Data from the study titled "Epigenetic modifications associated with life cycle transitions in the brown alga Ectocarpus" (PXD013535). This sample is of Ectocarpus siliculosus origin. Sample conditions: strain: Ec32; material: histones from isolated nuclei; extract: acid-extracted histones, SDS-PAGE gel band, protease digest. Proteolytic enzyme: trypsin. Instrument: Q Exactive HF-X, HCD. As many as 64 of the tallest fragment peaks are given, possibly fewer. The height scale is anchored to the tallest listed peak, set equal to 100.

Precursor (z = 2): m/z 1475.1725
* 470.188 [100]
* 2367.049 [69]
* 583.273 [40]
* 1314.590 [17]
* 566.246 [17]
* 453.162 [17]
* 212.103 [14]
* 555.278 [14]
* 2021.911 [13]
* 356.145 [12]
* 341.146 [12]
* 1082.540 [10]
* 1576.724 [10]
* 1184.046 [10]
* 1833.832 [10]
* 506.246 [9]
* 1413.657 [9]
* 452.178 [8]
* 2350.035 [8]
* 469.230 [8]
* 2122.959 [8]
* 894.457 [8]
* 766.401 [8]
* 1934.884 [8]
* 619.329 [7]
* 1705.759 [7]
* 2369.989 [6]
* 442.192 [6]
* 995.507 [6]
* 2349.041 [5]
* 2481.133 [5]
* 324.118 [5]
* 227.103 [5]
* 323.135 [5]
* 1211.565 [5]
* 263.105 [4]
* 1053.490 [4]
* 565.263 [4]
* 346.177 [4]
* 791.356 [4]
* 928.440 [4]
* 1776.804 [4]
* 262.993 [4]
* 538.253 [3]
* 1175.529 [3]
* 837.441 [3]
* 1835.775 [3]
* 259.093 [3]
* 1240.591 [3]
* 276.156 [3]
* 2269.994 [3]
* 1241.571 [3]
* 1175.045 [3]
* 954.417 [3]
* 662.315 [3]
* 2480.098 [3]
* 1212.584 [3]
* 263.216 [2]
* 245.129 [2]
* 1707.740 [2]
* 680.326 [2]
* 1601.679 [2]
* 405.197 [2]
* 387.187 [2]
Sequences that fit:
* NPEEIPFTSTGAEYVCESTGAFLTEEK 0.99
PTMs: none | Elemental formula: C129H193N29O48S | Share of listed intensity explained: 91% | Protein match: Glyceraldehyde-3-phosphate dehydrogenase (GAP, D7FSU9) | Protein's organism: Ectocarpus siliculosus | Order taken from the database: N1-P2, E26-K27
Annotated peaks: 212.103 b2, 227.103 internal PE, 245.129 internal PF, 259.093 internal EE, 276.156 y2, 323.135 b3-H2O, 324.118 b3-NH3, 341.146 b3, 346.177 internal PFT, 356.145 internal PEE, 387.187 y3-H2O, 405.197 y3, 442.192 a4, 452.178 b4-H2O, 453.162 b4-NH3, 469.230 internal PEEI, 470.188 b4, 506.246 y4, 555.278 a5, 565.263 b5-H2O, 566.246 b5-NH3, 583.273 b5, 619.329 y5, 662.315 b6-H2O, 680.326 b6, 766.401 y6, 837.441 y7, 894.457 y8, 928.440 b8, 995.507 y9, 1082.540 y10, 1175.045 y22-H2O^2, 1175.529 y22-NH3^2, 1184.046 y22^2, 1211.565 y11, 1240.591 y23^2, 1314.590 y12, 1413.657 y13, 1576.724 y14, 1705.759 y15, 1776.804 y16, 1833.832 y17, 1934.884 y18, 2021.911 y19, 2122.959 y20, 2269.994 y21, 2349.041 y22-H2O, 2350.035 y22-NH3, 2367.049 y22